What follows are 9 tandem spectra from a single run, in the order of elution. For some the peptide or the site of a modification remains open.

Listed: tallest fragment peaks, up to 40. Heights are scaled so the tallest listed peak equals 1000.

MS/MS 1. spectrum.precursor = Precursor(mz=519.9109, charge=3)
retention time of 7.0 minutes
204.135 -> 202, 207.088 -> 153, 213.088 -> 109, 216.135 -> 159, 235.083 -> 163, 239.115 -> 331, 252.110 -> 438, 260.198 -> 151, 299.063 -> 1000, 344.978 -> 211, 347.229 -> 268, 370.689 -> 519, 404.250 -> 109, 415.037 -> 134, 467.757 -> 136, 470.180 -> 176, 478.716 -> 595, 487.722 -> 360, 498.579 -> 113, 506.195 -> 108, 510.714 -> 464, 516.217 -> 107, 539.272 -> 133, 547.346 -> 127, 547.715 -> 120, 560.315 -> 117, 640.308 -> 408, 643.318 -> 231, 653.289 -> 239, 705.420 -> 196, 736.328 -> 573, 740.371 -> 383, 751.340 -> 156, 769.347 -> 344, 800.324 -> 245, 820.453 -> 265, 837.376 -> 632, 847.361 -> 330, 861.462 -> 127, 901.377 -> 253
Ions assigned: {"y2 +LK": 260.198, "y3 +S": 347.229, "y5 +TV": 547.346, "y7 +GT": 705.420, "y8 +D": 820.453, "b2 +GH(+57.02)": 252.110, "b4 +M(+15.99)A": 470.180, "b9(2+)": 506.195, "b10-18(2+)": 547.715, "p-64(3+)": 498.579}
Best match: GH(+57.02)M(+15.99)AMHDGTTVSLK
Estimated confidence: 40%
Also possible: (+57.02)-GHM(+15.99)AMHDGTTVSLK (prob. 25%); (+57.02)-GHMAM(+15.99)HDGTTVSLK (prob. 5%)

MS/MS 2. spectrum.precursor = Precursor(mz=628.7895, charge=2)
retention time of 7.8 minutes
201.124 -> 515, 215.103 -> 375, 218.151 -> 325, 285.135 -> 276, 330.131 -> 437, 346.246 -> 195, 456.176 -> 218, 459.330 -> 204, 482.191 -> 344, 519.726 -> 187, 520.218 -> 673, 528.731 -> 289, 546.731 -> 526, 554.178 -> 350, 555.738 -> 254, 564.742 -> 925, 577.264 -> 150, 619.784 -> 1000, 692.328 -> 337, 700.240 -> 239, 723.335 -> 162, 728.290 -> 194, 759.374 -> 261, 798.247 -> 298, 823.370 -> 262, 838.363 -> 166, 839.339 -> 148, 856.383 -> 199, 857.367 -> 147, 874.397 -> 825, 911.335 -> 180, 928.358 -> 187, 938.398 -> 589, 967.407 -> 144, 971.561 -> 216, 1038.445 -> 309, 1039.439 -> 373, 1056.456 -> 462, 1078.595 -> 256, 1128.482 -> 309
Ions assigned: {"y2 +AK": 218.151, "y3 +K": 346.246, "y4 +I": 459.330, "y9": 1056.456, "y9(2+)": 528.731, "b2 +SI": 201.124, "b5 +AED(+37.95)": 554.178, "b7 +ED": 798.247, "b8 +I": 911.335, "b9(2+) +K": 520.218, "b10(2+) +A": 555.738, "y7-18": 838.363, "y8-18": 967.407, "y9-18": 1038.445, "y9-18(2+)": 519.726, "b10-18(2+)": 546.731, "p-18(2+)": 619.784}
Best match: SIAEDEDIKAK with a calcium ion in place of two protons (+37.947 Da) (unlocalised)
Estimated confidence: 90%

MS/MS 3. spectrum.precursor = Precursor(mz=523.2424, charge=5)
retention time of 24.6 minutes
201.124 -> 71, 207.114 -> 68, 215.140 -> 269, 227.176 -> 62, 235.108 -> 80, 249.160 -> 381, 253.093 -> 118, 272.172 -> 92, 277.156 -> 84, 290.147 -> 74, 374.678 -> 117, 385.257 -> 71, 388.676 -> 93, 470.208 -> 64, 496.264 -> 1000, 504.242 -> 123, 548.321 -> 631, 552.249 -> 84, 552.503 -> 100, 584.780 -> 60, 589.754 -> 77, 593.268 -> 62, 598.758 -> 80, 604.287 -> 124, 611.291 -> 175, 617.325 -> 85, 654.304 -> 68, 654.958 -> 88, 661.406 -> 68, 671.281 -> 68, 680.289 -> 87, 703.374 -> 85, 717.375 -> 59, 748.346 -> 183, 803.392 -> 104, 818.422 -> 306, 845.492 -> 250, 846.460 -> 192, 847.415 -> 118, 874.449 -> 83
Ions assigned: {"y4": 496.264, "y5 +D": 611.291, "y6 +H": 748.346, "y6(2+)": 374.678, "y7 +V": 847.415, "y10(2+) +SAY": 584.780, "y17(3+)": 654.958, "a2": 215.140}
Best match: ELYGSVHNN(+0.98)GHSFSAYVHDPSHR at M+1
Estimated confidence: 75%
Also possible: ELYGSVHN(+0.98)NGHSFSAYVHDPSHR at M+1 (prob. 15%)

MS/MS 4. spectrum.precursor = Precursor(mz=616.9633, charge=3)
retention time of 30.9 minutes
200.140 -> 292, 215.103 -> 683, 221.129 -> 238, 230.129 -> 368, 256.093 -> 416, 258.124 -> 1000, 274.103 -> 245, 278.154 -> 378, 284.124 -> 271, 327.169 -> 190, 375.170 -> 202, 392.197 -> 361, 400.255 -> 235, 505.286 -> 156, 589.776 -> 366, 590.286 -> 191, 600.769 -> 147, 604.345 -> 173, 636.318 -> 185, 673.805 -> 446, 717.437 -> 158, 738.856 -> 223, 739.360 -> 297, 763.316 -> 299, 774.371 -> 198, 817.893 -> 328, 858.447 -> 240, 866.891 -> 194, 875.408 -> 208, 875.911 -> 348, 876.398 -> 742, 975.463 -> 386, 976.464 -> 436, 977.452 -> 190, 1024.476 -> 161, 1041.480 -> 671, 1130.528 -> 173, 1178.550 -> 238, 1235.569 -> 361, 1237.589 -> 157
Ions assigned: {"y2 +MK": 278.154, "y3 +N": 392.197, "y4 +L": 505.286, "y8": 1041.480, "y9 +H": 1178.550, "y9(2+)": 589.776, "y10 +G": 1235.569, "y12(2+) +LQ": 738.856, "y13(2+) +A": 774.371, "y14(2+) +S": 817.893, "y15(2+) +D": 875.408, "b2 +VD": 215.103, "y3-17": 375.170, "y11-17(2+)": 673.805, "y15-17(2+)": 866.891, "b3-18": 284.124, "b10-18": 975.463, "DSA-18 internal": 256.093, "DSA internal": 274.103, "y12(2+) isotope": 739.360, "y15(2+) isotope": 875.911, "b10-18 isotope": 976.464}
Best match: VDSALQGHGQYM(+57.02)LNMK
Estimated confidence: 30%
Also possible: VDSALQGH(+57.02)GQYMLNMK (prob. 15%)

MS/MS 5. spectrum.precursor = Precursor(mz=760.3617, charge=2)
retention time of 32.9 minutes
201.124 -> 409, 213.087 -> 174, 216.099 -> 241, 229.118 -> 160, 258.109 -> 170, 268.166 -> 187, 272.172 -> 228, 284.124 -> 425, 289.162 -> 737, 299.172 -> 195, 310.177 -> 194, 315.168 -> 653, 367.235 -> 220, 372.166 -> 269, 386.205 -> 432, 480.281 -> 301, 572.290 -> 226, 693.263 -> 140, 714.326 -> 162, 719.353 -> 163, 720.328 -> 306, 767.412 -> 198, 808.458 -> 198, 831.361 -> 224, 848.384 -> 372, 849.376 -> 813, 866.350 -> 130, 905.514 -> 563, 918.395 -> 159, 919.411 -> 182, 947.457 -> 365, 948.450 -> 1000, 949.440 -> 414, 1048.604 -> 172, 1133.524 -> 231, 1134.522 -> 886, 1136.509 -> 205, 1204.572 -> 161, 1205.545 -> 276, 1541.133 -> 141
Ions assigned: {"y2 +NR": 289.162, "y6": 720.328, "y7 +E": 849.376, "y8 +V": 948.450, "y9 +W": 1134.522, "y10 +A": 1205.545, "b2 +SI": 201.124, "b3 +N": 315.168, "b4 +A": 386.205, "b5 +W": 572.290, "y7-18": 831.361, "SQ internal": 216.099, "VE internal": 229.118, "INA internal": 299.172, "NAW internal": 372.166}
Best match: SINAWVESQTN(+0.98)NR
Estimated confidence: 95%

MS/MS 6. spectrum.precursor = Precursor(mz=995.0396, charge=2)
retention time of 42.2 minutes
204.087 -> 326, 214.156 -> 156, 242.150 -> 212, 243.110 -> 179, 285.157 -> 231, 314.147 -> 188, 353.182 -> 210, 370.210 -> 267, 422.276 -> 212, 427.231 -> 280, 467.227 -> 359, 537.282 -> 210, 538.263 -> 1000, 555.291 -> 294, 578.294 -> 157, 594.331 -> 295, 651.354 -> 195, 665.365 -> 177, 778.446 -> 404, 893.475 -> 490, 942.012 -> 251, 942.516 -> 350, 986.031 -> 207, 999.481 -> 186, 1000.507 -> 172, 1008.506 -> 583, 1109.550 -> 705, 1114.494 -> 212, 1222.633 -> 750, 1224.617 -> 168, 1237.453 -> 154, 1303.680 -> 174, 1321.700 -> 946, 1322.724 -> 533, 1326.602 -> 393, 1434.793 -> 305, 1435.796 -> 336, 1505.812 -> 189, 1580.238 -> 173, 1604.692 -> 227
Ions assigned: {"y3 +KFK": 422.276, "y5 +GD": 594.331, "y6 +A": 665.365, "y7 +L": 778.446, "y8 +D": 893.475, "y9 +N(+0.98)": 1008.506, "y10 +T": 1109.550, "y11 +L": 1222.633, "y12 +V": 1321.700, "y13 +I": 1434.793, "y14 +A": 1505.812, "b2 +QL": 242.150, "b3 +Q": 370.210, "b5 +NA": 555.291, "y12-18": 1303.680, "b3-17": 353.182, "b4-17": 467.227, "b5-18": 537.282, "b5-17": 538.263, "b6-17": 651.354, "a2": 214.156, "p-18(2+)": 986.031, "QN internal": 243.110, "QNA internal": 314.147, "LQNA internal": 427.231, "y13 isotope": 1435.796}
Best match: QLQNAIVLTN(+0.98)DLAGDKFK
Estimated confidence: 99%

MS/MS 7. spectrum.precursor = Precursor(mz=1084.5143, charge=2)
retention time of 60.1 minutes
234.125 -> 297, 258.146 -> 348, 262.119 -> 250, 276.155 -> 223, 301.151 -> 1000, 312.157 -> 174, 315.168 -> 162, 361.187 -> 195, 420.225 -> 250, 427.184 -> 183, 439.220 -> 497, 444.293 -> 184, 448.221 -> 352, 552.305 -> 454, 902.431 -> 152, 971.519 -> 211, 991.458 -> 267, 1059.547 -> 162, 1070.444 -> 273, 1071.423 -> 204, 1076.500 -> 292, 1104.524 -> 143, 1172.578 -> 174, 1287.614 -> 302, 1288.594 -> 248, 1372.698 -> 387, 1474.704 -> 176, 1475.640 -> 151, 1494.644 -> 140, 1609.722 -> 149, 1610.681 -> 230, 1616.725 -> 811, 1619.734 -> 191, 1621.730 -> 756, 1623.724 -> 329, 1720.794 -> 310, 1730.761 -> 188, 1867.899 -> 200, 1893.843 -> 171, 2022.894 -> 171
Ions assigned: {"y2 +EK": 276.155, "y3 +Y": 439.220, "y4 +L": 552.305, "y7 +NVD(+21.98)": 902.431, "y10 +WQA": 1287.614, "y13 +GNY": 1621.730, "y14 +V": 1720.794, "y15 +F": 1867.899, "y16(2+) +N": 991.458, "b3 +SVN": 301.151, "b4 +F": 448.221, "b14": 1616.725, "y2-18": 258.146, "a4": 420.225, "NF-28 internal": 234.125, "NF internal": 262.119, "VNF internal": 361.187}
Best match: SVNFVGNYWQANVDLYEK and a sodium ion in place of a proton (+21.982 Da), position not fixed by the fragments
Estimated confidence: 90%

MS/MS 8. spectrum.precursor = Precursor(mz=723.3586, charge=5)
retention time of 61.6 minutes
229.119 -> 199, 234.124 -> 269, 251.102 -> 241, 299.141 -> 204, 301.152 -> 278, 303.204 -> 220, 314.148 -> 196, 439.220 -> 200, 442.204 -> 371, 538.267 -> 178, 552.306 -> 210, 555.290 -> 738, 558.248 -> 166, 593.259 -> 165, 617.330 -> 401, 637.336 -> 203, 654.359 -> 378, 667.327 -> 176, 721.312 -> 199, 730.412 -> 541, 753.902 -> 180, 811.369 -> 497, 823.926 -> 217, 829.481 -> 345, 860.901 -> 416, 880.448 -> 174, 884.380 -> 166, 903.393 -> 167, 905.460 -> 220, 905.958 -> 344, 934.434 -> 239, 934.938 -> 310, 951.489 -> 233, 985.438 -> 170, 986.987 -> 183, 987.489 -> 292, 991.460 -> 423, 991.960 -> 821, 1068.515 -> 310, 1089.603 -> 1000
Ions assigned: {"y3 +GVK": 303.204, "y6 +NAE": 617.330, "y7 +I": 730.412, "y8 +V": 829.481, "y10 +PY": 1089.603, "y15(2+)": 823.926, "y16(2+) +Y": 905.460, "y17(2+) +Y": 986.987, "y18(2+) +Y": 1068.515, "b3 +NAQ": 314.148, "b4 +Q": 442.204, "b5 +L": 555.290, "b6 +V": 654.359, "b5-17": 538.267, "b6-17": 637.336, "LD internal": 229.119, "YS internal": 251.102, "y16(2+) isotope": 905.958, "y17(2+) isotope": 987.489}
Best match: NAQQLVLDYSDNIYYYGEDKQPYVINAEGVK at M+3
Estimated confidence: 85%

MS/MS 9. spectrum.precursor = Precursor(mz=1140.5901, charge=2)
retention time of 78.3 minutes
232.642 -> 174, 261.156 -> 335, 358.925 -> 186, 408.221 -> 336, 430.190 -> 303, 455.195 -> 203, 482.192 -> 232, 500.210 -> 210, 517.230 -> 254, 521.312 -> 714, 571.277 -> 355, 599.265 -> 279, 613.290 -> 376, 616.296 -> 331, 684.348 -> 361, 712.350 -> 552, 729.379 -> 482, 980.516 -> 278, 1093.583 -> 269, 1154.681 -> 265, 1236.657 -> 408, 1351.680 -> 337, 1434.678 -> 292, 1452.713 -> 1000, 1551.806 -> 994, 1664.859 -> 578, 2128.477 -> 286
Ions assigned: {"y2 +NK": 261.156, "y3 +F": 408.221, "y4 +L": 521.312, "y9": 980.516, "y10 +I": 1093.583, "y11 +E(+14.02)": 1236.657, "y12 +D": 1351.680, "y13 +T": 1452.713, "y14 +V": 1551.806, "y15 +L": 1664.859, "b6": 616.296, "b7 +L": 729.379, "b6-17": 599.265, "b7-17": 712.350}
Best match: VSSDNLLVTDE(+14.02)IDSASVLFNK
Estimated confidence: 85%

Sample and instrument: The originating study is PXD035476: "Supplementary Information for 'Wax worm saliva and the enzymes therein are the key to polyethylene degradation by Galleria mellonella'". The origin of the sample is Galleria mellonella. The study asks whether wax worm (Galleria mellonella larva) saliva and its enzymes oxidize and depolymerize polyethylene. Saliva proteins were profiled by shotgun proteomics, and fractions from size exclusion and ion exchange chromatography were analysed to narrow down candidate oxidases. Recorded for this sample: material: saliva; time: larva; medium: beeswax. The enzyme used for digestion was trypsin. Spectra from Q Exactive HF.